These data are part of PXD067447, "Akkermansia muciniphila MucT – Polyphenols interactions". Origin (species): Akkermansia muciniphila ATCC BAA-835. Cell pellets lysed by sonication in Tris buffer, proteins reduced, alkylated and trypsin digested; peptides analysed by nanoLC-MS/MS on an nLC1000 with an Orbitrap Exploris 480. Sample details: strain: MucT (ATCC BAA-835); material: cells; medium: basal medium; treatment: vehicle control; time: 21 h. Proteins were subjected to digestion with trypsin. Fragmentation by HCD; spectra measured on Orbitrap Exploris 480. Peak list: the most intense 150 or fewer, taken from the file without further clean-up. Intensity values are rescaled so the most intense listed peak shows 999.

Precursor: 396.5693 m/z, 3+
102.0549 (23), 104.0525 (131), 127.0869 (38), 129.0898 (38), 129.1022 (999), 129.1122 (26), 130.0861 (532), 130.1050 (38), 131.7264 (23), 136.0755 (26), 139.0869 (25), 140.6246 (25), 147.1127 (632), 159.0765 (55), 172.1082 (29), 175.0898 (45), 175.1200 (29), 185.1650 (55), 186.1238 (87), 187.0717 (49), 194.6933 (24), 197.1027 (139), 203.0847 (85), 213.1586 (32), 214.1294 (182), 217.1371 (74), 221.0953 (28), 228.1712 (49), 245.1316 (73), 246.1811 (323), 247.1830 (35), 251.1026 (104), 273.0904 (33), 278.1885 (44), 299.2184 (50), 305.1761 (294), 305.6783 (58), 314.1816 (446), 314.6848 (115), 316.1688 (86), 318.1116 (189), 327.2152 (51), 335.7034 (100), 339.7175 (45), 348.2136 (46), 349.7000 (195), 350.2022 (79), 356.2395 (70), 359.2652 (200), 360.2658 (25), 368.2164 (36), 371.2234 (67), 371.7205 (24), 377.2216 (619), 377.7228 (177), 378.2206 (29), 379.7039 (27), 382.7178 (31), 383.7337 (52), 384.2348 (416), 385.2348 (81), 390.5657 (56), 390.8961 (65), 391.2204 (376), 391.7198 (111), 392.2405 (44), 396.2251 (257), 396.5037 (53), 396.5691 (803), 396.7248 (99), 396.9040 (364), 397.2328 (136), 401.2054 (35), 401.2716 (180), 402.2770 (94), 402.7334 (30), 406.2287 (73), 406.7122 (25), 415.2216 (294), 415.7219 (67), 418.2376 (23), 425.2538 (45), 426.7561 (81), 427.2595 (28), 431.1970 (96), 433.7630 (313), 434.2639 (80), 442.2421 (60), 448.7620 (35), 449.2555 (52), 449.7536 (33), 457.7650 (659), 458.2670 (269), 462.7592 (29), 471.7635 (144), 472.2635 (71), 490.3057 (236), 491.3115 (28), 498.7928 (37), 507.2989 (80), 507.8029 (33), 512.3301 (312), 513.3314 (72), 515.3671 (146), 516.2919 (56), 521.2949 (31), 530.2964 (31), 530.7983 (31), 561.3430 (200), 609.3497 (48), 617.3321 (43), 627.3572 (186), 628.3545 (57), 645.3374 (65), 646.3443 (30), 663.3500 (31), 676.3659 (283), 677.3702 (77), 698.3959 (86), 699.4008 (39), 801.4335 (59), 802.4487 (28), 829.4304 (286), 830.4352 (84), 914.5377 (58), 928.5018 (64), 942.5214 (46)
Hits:
1) GRIGKDAMIVK	99%
Mods: none
Formula: C51H94N16O14S
Calculated mass: 1186.6856 Da
Mass error: +0.4 ppm
Explained intensity: 64%
From protein: Large ribosomal subunit protein bL19 (rplS, B2UM93)
Location: 101-111
Order not shown by the fragments: G1-R2
Marked peaks:
104.0525	M immonium
129.1022	y1-H2O
129.1122	R immonium
130.0861	y1-NH3
130.1050	y1-H2O isotope
147.1127	y1
159.0765	int(DA-CO)
175.0898	int(AM-CO)
185.1650	int(IV-CO)
186.1238	int(GK)
187.0717	int(DA)
197.1027	b2-NH3
203.0847	int(AM)
213.1586	int(IV)
214.1294	b2
217.1371	int(MI-CO)
228.1712	y2-H2O
245.1316	int(MI)
246.1811	y2
247.1830	y2 isotope
299.2184	a3
305.1761	b6-H2O(2+)
305.6783	b6-H2O(2+) isotope
314.1816	b6(2+)
314.6848	b6(2+) isotope
316.1688	int(AMI)
318.1116	int(DAM)
327.2152	b3
349.7000	b7(2+)
350.2022	b7(2+) isotope
356.2395	a4
359.2652	y3
360.2658	y3 isotope
384.2348	b4
385.2348	b4 isotope
390.5657	p-H2O(3+)
390.8961	p-NH3(3+)
396.5691	p(3+)
396.9040	p(3+) isotope
402.7334	y7(2+)
406.7122	b8-NH3(2+)
415.2216	b8(2+)
415.7219	b8(2+) isotope
431.1970	int(DAMI)
462.7592	b9-H2O(2+)
471.7635	b9(2+)
472.2635	b9(2+) isotope
490.3057	y4
491.3115	y4 isotope
512.3301	b5
513.3314	b5 isotope
521.2949	b10(2+)
561.3430	y5
609.3497	b6-H2O
627.3572	b6
676.3659	y6
677.3702	y6 isotope
698.3959	b7
699.4008	b7 isotope
829.4304	b8
830.4352	b8 isotope
942.5214	b9